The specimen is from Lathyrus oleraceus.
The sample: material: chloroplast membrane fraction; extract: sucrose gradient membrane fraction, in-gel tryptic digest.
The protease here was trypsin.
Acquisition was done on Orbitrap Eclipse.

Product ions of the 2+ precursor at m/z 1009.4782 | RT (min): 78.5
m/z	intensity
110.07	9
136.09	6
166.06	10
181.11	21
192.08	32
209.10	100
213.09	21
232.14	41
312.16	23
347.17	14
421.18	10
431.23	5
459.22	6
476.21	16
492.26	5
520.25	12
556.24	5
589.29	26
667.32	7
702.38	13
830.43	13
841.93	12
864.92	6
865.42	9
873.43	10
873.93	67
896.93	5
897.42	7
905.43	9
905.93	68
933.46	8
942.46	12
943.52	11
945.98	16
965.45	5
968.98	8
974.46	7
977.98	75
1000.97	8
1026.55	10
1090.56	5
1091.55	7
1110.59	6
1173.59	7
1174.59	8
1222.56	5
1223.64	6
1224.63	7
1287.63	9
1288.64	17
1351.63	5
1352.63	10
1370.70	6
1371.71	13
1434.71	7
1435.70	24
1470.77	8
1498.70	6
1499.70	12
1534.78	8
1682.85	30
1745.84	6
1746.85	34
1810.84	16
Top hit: AHPDVFNM[+15.9949]M[+15.9949]LQILEDGR
Chance of being right: 99%
Explained intensity: 42%
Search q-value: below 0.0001
Precursor neutral mass: 2016.942 Da
Order not fixed by the main ion series: A1-H2, P3-D4, N7-M8, G16-R17
Fragment assignments: [(110.07, "imm(H)"), (181.11, "a2+"), (209.10, "b2+"), (232.14, "y2+"), (312.16, "internal-PDV"), (347.17, "y3+"), (421.18, "b4+"), (459.22, "internal-PDVF"), (476.21, "y4+"), (492.26, "a5+"), (520.25, "b5+"), (589.29, "y5+"), (667.32, "b6+"), (702.38, "y6+"), (830.43, "y7+"), (873.43, "y15-CH4SO++"), (905.43, "y15++"), (943.52, "y8+"), (965.45, "y16-NH3++"), (1000.97, "precursor-NH3++"), (1026.55, "y9-CH4SO+"), (1090.56, "y9+"), (1091.55, "y9+ 13C"), (1173.59, "y10-CH4SO+"), (1174.59, "y10-CH4SO+ 13C"), (1287.63, "y11-CH4SO+"), (1351.63, "y11+"), (1434.71, "y12-CH4SO+"), (1498.70, "y12+")]